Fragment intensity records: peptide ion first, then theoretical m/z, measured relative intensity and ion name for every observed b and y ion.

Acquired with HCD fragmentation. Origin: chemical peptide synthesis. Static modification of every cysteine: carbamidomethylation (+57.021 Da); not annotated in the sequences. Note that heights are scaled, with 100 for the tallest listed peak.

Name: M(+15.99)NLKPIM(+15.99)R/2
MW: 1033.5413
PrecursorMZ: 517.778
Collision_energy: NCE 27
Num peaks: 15
175.119 10 y(1)
262.086 46 b(2)
322.154 2 y(2)
330.697 2 y(5)^2
375.170 40 b(3)
387.239 3 y(6)^2
435.238 2 y(3)
444.260 6 y(7)^2
503.265 5 b(4)
532.291 100 y(4)
660.386 34 y(5)
713.401 3 b(6)
773.470 15 y(6)
860.437 2 b(7)
887.513 4 y(7)

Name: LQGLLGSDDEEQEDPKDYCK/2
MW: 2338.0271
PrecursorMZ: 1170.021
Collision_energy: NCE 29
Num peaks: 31
242.150 11 b(2)
299.171 27 b(3)
307.143 9 y(2)
412.255 17 b(4)
470.207 14 y(3)
525.340 4 b(5)
582.361 3 b(6)
585.234 10 y(4)
784.420 2 b(8)
810.381 100 y(6)
899.447 5 b(9)
907.855 8 y(15)^2
925.408 8 y(7)
964.397 13 y(16)^2
1020.939 3 y(17)^2
1028.490 2 b(10)
1049.449 24 y(18)^2
1054.451 5 y(8)
1113.479 4 y(19)^2
1157.532 2 b(11)
1182.510 3 y(9)
1285.591 4 b(12)
1311.552 4 y(10)
1440.595 6 y(11)
1529.660 18 b(14)
1555.622 9 y(12)
1670.649 3 y(13)
1757.681 6 y(14)
1814.702 16 y(15)
1869.835 2 b(17)
1927.786 7 y(16)

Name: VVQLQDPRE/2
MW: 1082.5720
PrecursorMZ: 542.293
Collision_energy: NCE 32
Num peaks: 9
148.060 8 y(1)
199.144 12 b(2)
327.203 16 b(3)
401.214 100 y(3)
440.287 3 b(4)
516.241 5 y(4)
644.300 14 y(5)
757.384 21 y(6)
885.442 24 y(7)

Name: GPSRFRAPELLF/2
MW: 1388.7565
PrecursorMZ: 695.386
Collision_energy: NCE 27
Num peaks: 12
166.086 33 y(1)
279.170 19 y(2)
398.215 11 b(4)
499.762 60 b(9)^2
556.304 30 b(10)^2
612.846 100 b(11)^2
618.350 18 y(5)
666.875 9 y(11)^2
689.387 8 y(6)
701.384 13 b(6)
992.556 13 y(8)
998.517 5 b(9)

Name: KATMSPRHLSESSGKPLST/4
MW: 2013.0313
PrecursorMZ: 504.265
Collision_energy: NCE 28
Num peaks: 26
120.066 100 y(1)
200.139 6 b(2)
207.098 24 y(2)
370.534 35 b(10)^3
388.711 15 y(8)^2
413.549 35 b(11)^3
417.234 26 y(4)
442.559 35 b(12)^3
455.240 32 b(8)^2
511.782 26 b(9)^2
533.275 9 b(15)^3
553.290 6 y(11)^2
555.298 26 b(10)^2
565.626 6 b(16)^3
602.351 38 y(6)
603.321 32 b(17)^3
605.640 6 y(17)^3
619.819 47 b(11)^2
629.319 6 y(18)^3
632.332 38 b(18)^3
663.335 21 b(12)^2
689.383 35 y(7)
735.362 21 b(14)^2
776.415 32 y(8)
799.409 6 b(15)^2
905.457 9 y(9)

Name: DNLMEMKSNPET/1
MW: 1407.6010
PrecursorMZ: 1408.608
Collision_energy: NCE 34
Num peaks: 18
230.077 56 b(2)
343.161 100 b(3)
346.161 21 y(3)
460.204 5 y(4)
474.202 37 b(4)
547.236 1 y(5)
603.244 65 b(5)
675.331 28 y(6)
734.285 17 b(6)
806.371 15 y(7)
862.380 4 b(7)
935.414 5 y(8)
949.412 38 b(8)
1063.455 28 b(9)
1066.454 2 y(9)
1160.507 2 b(10)
1289.550 2 b(11)
1293.581 2 y(11)

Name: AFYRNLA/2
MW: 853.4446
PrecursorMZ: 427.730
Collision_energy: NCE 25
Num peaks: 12
203.139 3 y(2)
219.113 21 b(2)
318.677 1 y(5)^2
326.664 2 b(5)^2
383.206 5 b(6)^2
392.211 10 y(6)^2
473.283 10 y(4)
538.277 2 b(4)
636.346 100 y(5)
652.320 15 b(5)
765.404 7 b(6)
783.415 9 y(6)